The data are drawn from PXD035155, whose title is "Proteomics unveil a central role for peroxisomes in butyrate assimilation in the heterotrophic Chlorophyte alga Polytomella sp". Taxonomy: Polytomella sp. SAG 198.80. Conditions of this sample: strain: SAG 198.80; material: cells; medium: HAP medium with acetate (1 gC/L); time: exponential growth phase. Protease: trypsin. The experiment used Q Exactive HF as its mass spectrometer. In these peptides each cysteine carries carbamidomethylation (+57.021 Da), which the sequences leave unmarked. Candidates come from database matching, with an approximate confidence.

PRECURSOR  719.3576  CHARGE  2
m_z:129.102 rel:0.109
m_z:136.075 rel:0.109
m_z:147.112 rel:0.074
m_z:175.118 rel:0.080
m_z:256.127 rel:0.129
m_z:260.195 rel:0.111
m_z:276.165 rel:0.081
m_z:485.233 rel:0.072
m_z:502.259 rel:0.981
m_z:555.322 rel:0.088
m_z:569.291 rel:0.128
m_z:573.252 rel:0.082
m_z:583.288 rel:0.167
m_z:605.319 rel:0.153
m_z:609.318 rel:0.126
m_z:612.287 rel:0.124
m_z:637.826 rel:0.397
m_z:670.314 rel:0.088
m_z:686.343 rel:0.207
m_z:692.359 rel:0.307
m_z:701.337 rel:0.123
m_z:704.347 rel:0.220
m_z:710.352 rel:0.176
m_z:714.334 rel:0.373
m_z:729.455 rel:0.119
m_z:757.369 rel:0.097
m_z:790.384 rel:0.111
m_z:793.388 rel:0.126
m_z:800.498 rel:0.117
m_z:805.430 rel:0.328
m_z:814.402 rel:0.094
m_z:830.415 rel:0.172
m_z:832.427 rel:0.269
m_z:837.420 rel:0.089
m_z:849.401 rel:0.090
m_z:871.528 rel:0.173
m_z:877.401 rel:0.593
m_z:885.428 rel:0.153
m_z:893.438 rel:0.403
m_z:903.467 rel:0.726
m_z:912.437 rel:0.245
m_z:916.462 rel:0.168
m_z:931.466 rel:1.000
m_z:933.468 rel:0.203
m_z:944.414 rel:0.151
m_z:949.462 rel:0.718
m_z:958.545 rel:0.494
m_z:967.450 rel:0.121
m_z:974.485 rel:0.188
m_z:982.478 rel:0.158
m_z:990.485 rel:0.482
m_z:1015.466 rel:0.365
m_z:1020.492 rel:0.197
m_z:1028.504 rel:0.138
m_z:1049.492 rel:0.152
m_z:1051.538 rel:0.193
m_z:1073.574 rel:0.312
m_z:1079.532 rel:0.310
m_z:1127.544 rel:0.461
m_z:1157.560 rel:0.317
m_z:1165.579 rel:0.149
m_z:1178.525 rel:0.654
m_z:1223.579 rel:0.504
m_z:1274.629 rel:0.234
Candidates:
* YGGSGLAKDEAELK - very high
Calculated mass: 1436.7147 Da | Precursor error: -9.8 ppm | Explained intensity: 25% | Backbone bonds with an ion: 10 of 13 | Protein: Enoyl reductase (ER) domain-containing protein (PPAR00522_LOCUS9525, A0A7S0UZI6) | Position in protein: 47-60 | Termini: one end was not made by the enzyme
Identified fragments:
  147.11 y1
  260.20 y2
  704.35 y6
  832.43 y7
  903.47 y8
  1073.57 y10
  609.32 y12^2
  1274.63 y13
  637.83 y13^2
  849.40 b9
  1049.49 b11
  1178.53 b12
  129.10 y1-H2O
  686.34 y6-H2O
  710.35 precursor-H2O^2
  136.08 imm Y